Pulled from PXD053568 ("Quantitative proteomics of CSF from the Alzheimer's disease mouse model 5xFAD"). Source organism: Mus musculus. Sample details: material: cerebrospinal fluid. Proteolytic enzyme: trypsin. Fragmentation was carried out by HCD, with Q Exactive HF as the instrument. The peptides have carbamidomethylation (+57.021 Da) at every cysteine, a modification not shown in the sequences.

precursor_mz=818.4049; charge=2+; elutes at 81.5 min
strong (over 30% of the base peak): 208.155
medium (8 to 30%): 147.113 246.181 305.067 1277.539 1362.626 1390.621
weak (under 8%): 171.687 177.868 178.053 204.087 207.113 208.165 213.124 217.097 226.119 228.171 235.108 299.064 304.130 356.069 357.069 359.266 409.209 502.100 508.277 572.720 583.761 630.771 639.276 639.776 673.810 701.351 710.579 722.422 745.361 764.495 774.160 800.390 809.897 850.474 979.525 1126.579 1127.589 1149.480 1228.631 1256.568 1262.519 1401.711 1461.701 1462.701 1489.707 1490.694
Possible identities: unassigned